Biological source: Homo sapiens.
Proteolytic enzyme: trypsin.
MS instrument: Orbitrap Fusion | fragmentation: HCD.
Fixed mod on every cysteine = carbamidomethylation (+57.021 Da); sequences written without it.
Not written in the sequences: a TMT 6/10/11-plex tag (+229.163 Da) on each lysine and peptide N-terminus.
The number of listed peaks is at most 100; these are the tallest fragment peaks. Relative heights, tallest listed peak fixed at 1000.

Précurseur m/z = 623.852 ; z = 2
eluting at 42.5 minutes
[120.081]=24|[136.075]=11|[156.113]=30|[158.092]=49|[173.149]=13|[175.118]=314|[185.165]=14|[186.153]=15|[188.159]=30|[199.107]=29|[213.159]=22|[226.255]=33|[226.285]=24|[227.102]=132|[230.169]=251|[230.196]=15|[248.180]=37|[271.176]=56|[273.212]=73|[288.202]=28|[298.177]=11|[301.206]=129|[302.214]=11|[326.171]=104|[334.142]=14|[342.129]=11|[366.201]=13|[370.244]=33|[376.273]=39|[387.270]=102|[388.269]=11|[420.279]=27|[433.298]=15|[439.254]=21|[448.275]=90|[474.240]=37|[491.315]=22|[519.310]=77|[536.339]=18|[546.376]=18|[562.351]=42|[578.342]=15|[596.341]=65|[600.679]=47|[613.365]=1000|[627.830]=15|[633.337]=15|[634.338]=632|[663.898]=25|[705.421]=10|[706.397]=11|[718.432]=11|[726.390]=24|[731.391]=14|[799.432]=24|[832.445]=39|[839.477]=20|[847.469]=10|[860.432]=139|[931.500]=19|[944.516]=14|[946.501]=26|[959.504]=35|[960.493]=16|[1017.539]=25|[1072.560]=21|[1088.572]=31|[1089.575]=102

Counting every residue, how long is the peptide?
9 amino acid residues.

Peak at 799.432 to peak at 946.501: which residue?
For a gap of 147.069, the match is phenylalanine (F), with residue mass 147.068.

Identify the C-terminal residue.
Arginine [R].

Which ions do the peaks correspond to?
613.365 is y5 | 634.338 is b4 | 175.118 is y1 | 230.169 is whole tag | 860.432 is b6 | 227.102 is int. PE | 301.206 is b1 | 326.171 is int. PEV | 387.270 is y3 | 448.275 is b2 | 519.310 is b3 | 273.212 is a1 | 596.341 is y5-NH3 | 271.176 is y2-NH3 | 158.092 is y1-NH3 | 959.504 is b7 | 370.244 is y3-NH3 | 199.107 is int. PE-CO | 288.202 is y2 | 420.279 is a2 | 946.501 is y8 | 799.432 is y7 | 120.081 is immonium F | 213.159 is int. VL | 491.315 is a3 | 439.254 is int. PEVL | 931.500 is a7 | 185.165 is int. VL-CO | 731.391 is b5 | 334.142 is int. FAD | 342.129 is int. DPE

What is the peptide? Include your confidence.
AFADPEVLR 99%